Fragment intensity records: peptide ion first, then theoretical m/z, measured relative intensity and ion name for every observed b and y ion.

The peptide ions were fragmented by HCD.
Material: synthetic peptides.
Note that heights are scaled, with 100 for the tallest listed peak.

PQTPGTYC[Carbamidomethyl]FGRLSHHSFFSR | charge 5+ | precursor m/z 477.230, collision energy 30
175.12 15% y1
226.12 39% b2
262.15 8% y2
327.17 62% b3
373.19 4% y9³⁺
390.69 60% y6²⁺
409.22 25% y3
444.23 4% y11³⁺
459.22 4% y7²⁺
481.24 20% b5
493.25 39% y12³⁺
534.92 4% b14³⁺
546.60 69% y13³⁺
556.29 46% y4
559.28 3% y9²⁺
582.29 9% b6
600.95 46% y14³⁺
634.63 10% y15³⁺
643.32 100% y5
653.64 3% y16³⁺
665.84 18% y11²⁺
739.38 28% y12²⁺
780.38 16% y6
819.39 27% y13²⁺

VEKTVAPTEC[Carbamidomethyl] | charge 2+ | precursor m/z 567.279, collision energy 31
179.05 100% y1
229.12 20% b2
308.09 22% y2
357.21 8% b3
363.21 3% b7²⁺
409.14 11% y3
458.26 39% b4
506.19 81% y4
557.33 16% b5
577.23 38% y5
628.37 45% b6
826.47 9% b8
905.44 20% y8
955.51 13% b9
1034.48 8% y9

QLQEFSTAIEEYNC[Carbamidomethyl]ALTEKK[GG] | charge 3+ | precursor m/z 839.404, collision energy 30
242.15 30% b2
261.16 35% y1
370.21 16% b3
389.25 60% y2
499.25 11% b4
518.29 29% y3
539.27 7% y8²⁺
619.34 100% y4
620.80 10% y9²⁺
646.32 10% b5
685.32 7% y10²⁺
732.43 66% y5
749.85 11% y11²⁺
803.46 63% y6
806.39 15% y12²⁺
841.91 8% y13²⁺
892.43 10% y14²⁺
905.44 30% b8
935.95 19% y15²⁺
963.49 58% y7
1009.48 15% y16²⁺
1018.52 11% b9
1074.00 11% y17²⁺
1077.54 54% y8
1240.60 37% y9
1276.61 6% b11
1369.64 21% y10
1498.68 27% y11
1611.77 7% y12

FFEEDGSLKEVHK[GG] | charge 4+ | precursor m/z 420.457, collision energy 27
249.15 3% y3²⁺
261.16 35% y1
295.14 49% b2
318.85 21% y7³⁺
376.20 5% y9³⁺
377.71 9% y5²⁺
398.21 22% y2
424.19 8% b3
434.26 6% y6²⁺
477.77 76% y7²⁺
497.28 16% y3
506.28 35% y8²⁺
511.25 21% y12³⁺
563.80 51% y9²⁺
626.33 16% y4
628.32 100% y10²⁺
668.26 3% b5
692.84 62% y11²⁺
754.42 14% y5
954.54 4% y7
1011.56 3% y8

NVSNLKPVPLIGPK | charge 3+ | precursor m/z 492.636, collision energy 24
214.12 10% b2
301.19 2% y3
312.71 8% y6²⁺
410.77 3% y8²⁺
414.27 3% y4
474.82 3% y9²⁺
527.36 1% y5
528.28 2% b5
588.38 4% y11²⁺
624.41 19% y6
631.90 100% y12²⁺
681.43 9% y13²⁺
820.53 22% y8
948.62 1% y9

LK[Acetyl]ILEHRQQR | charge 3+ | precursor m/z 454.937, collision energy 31
175.12 6% y1
284.20 13% b2
362.70 20% y5²⁺
397.28 3% b3
427.22 5% y6²⁺
431.24 3% y3
483.77 25% y7²⁺
540.31 100% y8²⁺
625.36 56% y9²⁺

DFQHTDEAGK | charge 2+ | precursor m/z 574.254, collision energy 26
147.11 17% y1
204.13 33% y2
263.10 28% b2
275.17 35% y3
379.18 22% y7²⁺
391.16 17% b3
404.21 27% y4
443.21 32% y8²⁺
516.74 61% y9²⁺
519.24 18% y5
528.22 20% b4
620.29 58% y6
629.27 13% b5
744.29 22% b6
757.35 100% y7
873.34 22% b7
885.41 18% y8
944.37 18% b8
1001.40 15% b9

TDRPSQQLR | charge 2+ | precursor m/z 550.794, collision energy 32
175.12 42% y1
364.71 8% y6²⁺
373.18 32% b3
407.20 5% b7²⁺
442.76 100% y7²⁺
544.32 6% y4
631.35 5% y5
685.33 4% b6
728.40 51% y6
813.38 11% b7
926.47 9% b8